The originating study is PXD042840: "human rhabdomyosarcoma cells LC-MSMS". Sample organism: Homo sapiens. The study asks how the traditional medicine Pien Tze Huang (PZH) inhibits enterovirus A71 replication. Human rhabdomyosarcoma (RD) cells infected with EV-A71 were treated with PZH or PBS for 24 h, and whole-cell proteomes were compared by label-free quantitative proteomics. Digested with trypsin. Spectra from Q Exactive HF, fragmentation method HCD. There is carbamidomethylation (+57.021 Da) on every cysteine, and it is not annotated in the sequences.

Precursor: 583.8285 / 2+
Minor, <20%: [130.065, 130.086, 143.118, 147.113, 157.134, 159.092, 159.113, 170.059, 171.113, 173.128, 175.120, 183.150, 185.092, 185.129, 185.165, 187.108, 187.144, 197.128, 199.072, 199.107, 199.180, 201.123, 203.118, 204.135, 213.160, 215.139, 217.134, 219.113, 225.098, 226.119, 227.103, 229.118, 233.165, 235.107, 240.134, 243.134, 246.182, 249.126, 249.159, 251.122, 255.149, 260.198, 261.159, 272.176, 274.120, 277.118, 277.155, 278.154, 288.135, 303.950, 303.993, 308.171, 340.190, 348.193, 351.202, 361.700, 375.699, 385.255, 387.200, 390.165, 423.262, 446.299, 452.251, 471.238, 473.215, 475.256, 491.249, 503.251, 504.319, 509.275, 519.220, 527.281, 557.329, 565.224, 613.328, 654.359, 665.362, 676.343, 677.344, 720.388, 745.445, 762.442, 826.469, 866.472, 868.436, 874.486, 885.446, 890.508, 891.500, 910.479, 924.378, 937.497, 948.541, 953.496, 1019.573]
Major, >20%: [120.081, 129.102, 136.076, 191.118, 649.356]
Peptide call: FASVLPEYLK, confident, 99%
Mods: none | Calculated mass: 1165.6383 Da | Intensity explained: 40% | Backbone bonds with an ion: 7 of 9 | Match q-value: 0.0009 | Protein: Condensin-2 complex subunit G2 (NCAPG2, Q86XI2) | Taxon: Homo sapiens | Residues the ladder does not order: S3-V4, P6-E7
Identified fragments: 120.08 imm(F); 129.10 y1-H2O+; 130.09 y1-NH3+; 136.08 imm(Y); 147.11 y1+; 191.12 a2+; 219.11 b2+; 260.20 y2+; 278.15 a3+; 288.14 b3-H2O+; 340.19 int(LPE); 387.20 b4-H2O+; 390.17 int(PEY); 423.26 y3+; 503.25 int(LPEY); 649.36 y5+; 762.44 y6+; 948.54 y8+; 1019.57 y9+